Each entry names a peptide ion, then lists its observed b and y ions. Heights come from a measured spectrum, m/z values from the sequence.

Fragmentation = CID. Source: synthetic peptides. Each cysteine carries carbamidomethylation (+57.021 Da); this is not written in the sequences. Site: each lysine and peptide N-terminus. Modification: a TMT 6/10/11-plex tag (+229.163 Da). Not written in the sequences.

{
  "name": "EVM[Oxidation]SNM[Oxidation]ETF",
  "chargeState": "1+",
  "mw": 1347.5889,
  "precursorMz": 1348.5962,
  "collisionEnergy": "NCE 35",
  "msms": {"458.281": [337, "b2"],"543.212": [12, "y4"],"605.317": [275, "b3"],"692.349": [150, "b4"],"744.287": [37, "y6"],"806.392": [437, "b5"],"891.322": [75, "y7"],"953.427": [212, "b6"],"990.391": [212, "y8"],"1082.470": [762, "b7"],"1183.517": [999, "b8"]}
}

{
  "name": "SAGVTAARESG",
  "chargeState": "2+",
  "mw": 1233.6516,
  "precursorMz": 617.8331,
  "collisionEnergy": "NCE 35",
  "msms": {"292.114": [10, "y3"],"317.202": [300, "b1"],"388.239": [220, "b2"],"445.261": [350, "b3"],"448.215": [70, "y4"],"459.736": [50, "y10++"],"472.280": [999, "b8++"],"519.252": [120, "y5"],"536.801": [579, "b9++"],"544.329": [599, "b4"],"580.317": [400, "b10++"],"590.289": [320, "y6"],"645.377": [420, "b5"],"691.337": [390, "y7"],"716.414": [649, "b6"],"787.451": [589, "b7"],"790.405": [100, "y8"],"847.427": [509, "y9"],"918.464": [559, "y10"]}
}

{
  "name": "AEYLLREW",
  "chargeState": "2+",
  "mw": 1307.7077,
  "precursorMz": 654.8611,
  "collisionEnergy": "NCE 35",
  "msms": {"205.097": [48, "y1"],"301.207": [161, "b1"],"302.166": [32, "y4++"],"430.250": [451, "b2"],"488.295": [999, "b6++"],"490.241": [64, "y3"],"552.816": [854, "b7++"],"593.313": [258, "b3"],"603.325": [113, "y4"],"706.397": [612, "b4"],"716.409": [81, "y5"],"819.481": [435, "b5"],"879.472": [467, "y6"],"975.582": [16, "b6"],"1008.515": [226, "y7"],"1104.625": [16, "b7"]}
}

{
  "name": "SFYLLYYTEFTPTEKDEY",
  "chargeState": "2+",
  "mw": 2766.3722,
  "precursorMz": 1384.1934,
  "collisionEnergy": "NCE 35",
  "msms": {"464.271": [110, "b2"],"627.334": [430, "b3"],"740.418": [699, "b4"],"783.409": [170, "y4"],"853.502": [899, "b5"],"912.451": [60, "y5"],"1013.499": [50, "y6"],"1014.488": [10, "y14++"],"1016.565": [819, "b6"],"1110.552": [999, "y7"],"1152.562": [30, "y16++"],"1171.622": [100, "b15++"],"1179.629": [450, "b7"],"1211.599": [450, "y8"],"1229.135": [450, "b16++"],"1280.676": [230, "b8"],"1293.656": [250, "b17++"],"1358.668": [250, "y9"],"1409.719": [220, "b9"],"1487.710": [250, "y10"],"1556.787": [280, "b10"],"1588.758": [509, "y11"],"1657.835": [300, "b11"],"1751.821": [519, "y12"],"1914.885": [360, "y13"],"1984.978": [20, "b14"]}
}